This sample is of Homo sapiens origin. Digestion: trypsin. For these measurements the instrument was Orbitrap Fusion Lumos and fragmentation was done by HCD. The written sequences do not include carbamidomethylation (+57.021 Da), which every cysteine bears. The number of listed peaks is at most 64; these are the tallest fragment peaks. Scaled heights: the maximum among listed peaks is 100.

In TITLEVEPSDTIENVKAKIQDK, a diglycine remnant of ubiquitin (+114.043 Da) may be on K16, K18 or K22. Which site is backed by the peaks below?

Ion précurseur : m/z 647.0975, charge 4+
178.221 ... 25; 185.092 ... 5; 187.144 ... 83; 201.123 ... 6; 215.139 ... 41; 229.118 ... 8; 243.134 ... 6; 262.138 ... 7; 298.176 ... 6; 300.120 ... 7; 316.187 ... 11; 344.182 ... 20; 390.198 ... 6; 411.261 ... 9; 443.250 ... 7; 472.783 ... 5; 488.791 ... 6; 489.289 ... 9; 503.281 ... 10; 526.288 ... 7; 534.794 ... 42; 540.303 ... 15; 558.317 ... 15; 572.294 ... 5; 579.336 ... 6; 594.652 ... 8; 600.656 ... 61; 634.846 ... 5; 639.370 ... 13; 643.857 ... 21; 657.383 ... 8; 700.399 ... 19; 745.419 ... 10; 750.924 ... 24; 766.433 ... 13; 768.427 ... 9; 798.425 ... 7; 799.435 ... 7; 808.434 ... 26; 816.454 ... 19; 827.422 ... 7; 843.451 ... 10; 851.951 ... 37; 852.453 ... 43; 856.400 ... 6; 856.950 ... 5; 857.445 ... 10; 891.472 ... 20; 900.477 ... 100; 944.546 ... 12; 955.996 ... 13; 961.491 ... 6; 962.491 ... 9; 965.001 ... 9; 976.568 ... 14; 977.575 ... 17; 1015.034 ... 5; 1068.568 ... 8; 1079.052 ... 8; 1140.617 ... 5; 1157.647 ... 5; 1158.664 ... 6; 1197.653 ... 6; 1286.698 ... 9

TITLEVEPSDTIENVKAK(gg)IQDK, modified at K18. There is a fit between y(5) at 745.419 and y(6) at 816.454 and K18, and none between y(5) at 745.419 and y(6) at 816.454 and K16. The assignment to K18 agrees with y(2) at 262.138, y(3) at 390.198 and y(4) at 503.281, while the assignment to K22 does not.

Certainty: 0.99
Annotated peaks: {"PS internal": 185.092, "a(2)": 187.144, "EV-28 internal": 201.123, "b(2)": 215.139, "EV internal": 229.118, "LE internal": 243.134, "y(2)": 262.138, "b(3)-18": 298.176, "PSD internal": 300.120, "b(3)": 316.187, "TLE internal": 344.182, "y(3)": 390.198, "b(4)-18": 411.261, "TLEV internal": 443.250, "y(7)^2": 472.783, "y(4)": 503.281, "b(5)-18": 540.303, "b(5)": 558.317, "y(9)^2": 579.336, "y(15)^3": 600.656, "y(10)-18^2": 634.846, "b(6)-18": 639.370, "y(10)^2": 643.857, "b(6)": 657.383, "y(11)^2": 700.399, "y(5)": 745.419, "y(12)^2": 750.924, "y(6)-17": 799.435, "y(13)^2": 808.434, "y(6)": 816.454, "y(14)^2": 851.951, "y(14)^2 iso1": 852.453, "y(15)-18^2": 891.472, "y(15)^2": 900.477, "y(7)": 944.546, "y(16)-18^2": 955.996, "y(16)^2": 965.001, "y(18)^2": 1079.052, "y(9)": 1157.647, "y(10)": 1286.698}
Probable second peptide in the scan: KHSQFIGYPITLYLEK, charge 3, m/z 646.36; its peaks: y(6) 766.433, b(7) 798.425, b(8) 961.491, y(8) 976.568